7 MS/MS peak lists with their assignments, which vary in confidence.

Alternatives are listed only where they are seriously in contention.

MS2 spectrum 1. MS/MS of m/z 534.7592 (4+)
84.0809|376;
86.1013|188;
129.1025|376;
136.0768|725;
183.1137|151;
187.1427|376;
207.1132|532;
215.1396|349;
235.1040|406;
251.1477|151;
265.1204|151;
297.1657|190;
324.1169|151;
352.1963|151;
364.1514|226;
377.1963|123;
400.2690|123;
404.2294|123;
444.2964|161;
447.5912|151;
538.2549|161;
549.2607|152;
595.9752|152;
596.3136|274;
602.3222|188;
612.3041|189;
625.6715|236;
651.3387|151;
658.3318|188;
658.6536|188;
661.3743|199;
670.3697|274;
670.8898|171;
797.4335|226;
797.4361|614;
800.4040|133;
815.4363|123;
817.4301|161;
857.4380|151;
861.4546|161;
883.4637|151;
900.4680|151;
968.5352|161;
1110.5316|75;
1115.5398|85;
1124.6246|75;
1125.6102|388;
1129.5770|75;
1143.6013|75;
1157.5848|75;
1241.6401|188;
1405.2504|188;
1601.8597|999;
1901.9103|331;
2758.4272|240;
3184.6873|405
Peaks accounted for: 661.3743 y6+, 815.4363 y8+, 612.3041 y12++, 1901.9103 y18+, 658.3318 y19+++, 235.1040 b2+, 364.1514 b3+, 129.1025 y1-H2O+, 797.4335 y8-H2O+, 1125.6102 y12-H3PO4+, 207.1132 a2+, 84.0809 imm K-NH3, 136.0768 imm Y
ID: YAEIADHLGLS[+79.9663]APGDRTAAK (0.90)
Protein match: Bifunctional aldehyde-alcohol dehydrogenase AdhE (adhE, P0A9Q8)
Residues whose order the peaks leave open: I4-L8, G9-A12, P13-G14, D15-K20

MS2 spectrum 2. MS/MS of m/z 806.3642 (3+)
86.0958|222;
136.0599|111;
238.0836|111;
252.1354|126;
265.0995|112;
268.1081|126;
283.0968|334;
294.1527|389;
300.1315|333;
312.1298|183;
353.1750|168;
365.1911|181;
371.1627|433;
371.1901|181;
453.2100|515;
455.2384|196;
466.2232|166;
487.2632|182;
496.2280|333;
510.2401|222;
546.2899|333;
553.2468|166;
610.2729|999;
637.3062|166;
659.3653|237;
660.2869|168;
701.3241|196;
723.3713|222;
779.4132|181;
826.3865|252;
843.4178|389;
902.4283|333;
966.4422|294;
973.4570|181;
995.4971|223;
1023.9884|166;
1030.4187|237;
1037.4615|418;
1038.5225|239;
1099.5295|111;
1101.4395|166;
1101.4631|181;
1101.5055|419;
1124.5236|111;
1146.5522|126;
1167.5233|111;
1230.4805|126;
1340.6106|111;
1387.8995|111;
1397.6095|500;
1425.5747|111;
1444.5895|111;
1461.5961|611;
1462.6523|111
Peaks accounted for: 294.1527 y2+, 365.1911 y3+, 496.2280 y4+, 553.2468 y5+, 610.2729 y6+, 1030.4187 y9+, 1101.4631 y10+, 1230.4805 y11+, 1461.5961 y14+, 300.1315 b3+, 371.1627 b4+, 1037.4615 y10-CH4SO+, 453.2100 b5-NH3+, 510.2401 b6-NH3+, 995.4971 b11-H2O+, 86.0958 imm L/I
ID: NGQAVGTNTIGSSEAC[+57.0215]M[+15.9949]LGGMAM[+15.9949]K (0.85)
Residues whose order the peaks leave open: N1-Q3, V5-I10, G11-S13, C16-L18, M23-K24

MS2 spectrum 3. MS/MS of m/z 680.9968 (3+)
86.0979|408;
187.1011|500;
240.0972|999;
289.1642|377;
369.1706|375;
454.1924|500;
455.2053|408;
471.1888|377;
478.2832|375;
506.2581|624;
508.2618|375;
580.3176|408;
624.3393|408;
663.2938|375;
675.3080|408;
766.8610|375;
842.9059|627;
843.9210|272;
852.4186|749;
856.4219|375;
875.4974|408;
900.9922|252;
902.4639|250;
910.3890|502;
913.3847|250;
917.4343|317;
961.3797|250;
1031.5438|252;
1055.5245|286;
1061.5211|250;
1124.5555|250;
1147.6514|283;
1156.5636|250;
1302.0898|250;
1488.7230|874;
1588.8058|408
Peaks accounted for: 506.2581 y4+, 910.3890 y8+, 1488.7230 y13+, 240.0972 b2+, 454.1924 b4+, 917.4343 b8+, 842.9059 y15-H2O++, 675.3080 precursor-NH3+++, 86.0979 imm L/I
ID: [-17.0265]-QQVDVINHLTGEAM[+15.9949]TETR (0.90)
Protein match: Glyoxalase ElbB (elbB, P0ABU5)
Residues whose order the peaks leave open: Q1-Q2, V3-D4, I6-H8, L9-T10, G11-M14, T15-R18

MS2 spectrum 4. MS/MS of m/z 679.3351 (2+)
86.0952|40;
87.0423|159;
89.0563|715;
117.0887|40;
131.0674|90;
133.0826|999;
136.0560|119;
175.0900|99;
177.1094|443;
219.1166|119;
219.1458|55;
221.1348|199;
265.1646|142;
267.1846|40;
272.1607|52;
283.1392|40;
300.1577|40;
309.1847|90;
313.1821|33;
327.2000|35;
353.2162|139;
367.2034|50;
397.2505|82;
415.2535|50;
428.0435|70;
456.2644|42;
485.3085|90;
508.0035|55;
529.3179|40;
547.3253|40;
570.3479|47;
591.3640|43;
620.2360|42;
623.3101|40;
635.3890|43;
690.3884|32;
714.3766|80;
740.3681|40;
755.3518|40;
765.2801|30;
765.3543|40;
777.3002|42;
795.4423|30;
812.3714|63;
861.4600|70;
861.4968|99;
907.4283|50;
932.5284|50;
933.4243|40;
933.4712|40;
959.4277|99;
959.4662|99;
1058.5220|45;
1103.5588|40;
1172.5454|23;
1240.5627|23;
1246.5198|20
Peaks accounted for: 755.3518 y6+, 812.3714 y7+, 1058.5220 y9+, 300.1577 b3+, 861.4600 y8-H3PO4+, 272.1607 a3+, 86.0952 imm L/I
ID: ADLVFGSNS[+79.9663]VLR (0.75) or ADLVFGS[+79.9663]NSVLR (0.15)
These differ only in where the modification sits.
Protein match: Catalase-peroxidase 1 (katG1, Q7A978)

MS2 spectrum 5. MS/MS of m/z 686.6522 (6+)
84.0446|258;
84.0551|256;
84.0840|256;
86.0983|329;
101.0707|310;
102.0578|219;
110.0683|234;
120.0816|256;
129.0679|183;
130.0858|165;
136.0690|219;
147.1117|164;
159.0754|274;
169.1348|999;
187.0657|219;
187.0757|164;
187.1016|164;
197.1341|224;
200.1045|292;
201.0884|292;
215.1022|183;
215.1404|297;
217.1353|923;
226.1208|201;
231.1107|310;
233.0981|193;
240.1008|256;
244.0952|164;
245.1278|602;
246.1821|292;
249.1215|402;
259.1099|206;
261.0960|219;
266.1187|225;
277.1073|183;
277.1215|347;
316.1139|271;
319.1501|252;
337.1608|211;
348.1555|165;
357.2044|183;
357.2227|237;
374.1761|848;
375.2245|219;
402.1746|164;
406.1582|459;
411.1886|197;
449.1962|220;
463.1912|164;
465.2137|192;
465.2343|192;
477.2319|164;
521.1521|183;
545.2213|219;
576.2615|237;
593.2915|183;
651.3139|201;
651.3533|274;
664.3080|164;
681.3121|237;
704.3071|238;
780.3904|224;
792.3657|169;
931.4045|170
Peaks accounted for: 147.1117 y1+, 246.1821 y2+, 375.2245 y3+, 780.3904 y6+, 245.1278 b2+, 374.1761 b3+, 130.0858 y1-NH3+, 217.1353 a2+, 200.1045 int AGA, 244.0952 int GAD, 316.1139 int DAE, 337.1608 int QHA, 348.1555 int AEF, 84.0446 imm E-H2O, 86.0983 imm L/I, 101.0707 imm Q, 120.0816 imm F
ID: LMEIAQQQHAQQQTAGADASANNAKDDDVVDAEFEEVK (0.60)

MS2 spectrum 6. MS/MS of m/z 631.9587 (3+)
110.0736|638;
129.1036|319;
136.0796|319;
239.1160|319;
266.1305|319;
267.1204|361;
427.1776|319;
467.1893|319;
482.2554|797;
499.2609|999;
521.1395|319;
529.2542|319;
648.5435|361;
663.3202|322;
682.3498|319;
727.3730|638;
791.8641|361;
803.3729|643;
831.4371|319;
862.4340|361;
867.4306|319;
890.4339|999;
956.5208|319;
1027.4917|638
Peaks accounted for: 499.2609 b4+, 727.3730 b6+, 890.4339 b7+, 1027.4917 b8+, 129.1036 y1-H2O+, 803.3729 y7-CH4SO+, 791.8641 b13-H2O++, 110.0736 imm H
ID: RLNDVEYHESIDEM[+15.9949]K (0.90)
Protein match: Bacterioferritin (bfr, P0ABD3)
Residues whose order the peaks leave open: R1-D4, V5-E6, E9-K15

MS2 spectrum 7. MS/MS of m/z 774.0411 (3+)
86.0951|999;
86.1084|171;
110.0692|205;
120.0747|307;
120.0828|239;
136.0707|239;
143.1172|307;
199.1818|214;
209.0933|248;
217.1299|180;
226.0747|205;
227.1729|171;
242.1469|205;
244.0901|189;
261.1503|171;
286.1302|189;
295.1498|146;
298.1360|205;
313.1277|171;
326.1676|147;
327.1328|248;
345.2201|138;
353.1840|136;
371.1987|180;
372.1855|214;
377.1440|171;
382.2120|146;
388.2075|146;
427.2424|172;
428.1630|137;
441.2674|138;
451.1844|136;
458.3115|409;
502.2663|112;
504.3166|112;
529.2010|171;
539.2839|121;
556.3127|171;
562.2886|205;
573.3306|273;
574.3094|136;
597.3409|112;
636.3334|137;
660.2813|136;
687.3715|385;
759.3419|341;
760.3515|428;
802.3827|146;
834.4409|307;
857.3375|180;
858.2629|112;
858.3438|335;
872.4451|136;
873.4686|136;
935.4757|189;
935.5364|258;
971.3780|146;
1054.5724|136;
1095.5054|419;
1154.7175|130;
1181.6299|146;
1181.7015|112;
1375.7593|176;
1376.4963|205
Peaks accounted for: 345.2201 y3+, 458.3115 y4+, 573.3306 y5+, 687.3715 y6+, 834.4409 y7+, 935.4757 y8+, 1095.5054 y9+, 227.1729 b2+, 556.3127 y5-NH3+, 199.1818 a2+, 244.0901 int DAG, 377.1440 int FND, 86.0951 imm L/I, 120.0828 imm F
ID: LLMASDAGYGFVC[+57.0215]TFNDLVAR (0.90)
Protein match: DNA topoisomerase 4 subunit A (parC, P0AFI3)
Residues whose order the peaks leave open: M3-V12, V19-R21

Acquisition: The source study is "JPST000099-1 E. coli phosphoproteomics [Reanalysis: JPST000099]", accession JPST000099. The sample analysed here came from Escherichia coli. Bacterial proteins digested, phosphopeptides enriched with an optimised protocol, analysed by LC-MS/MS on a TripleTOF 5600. The proteins had been digested by trypsin. For these measurements the instrument was TripleTOF 5600.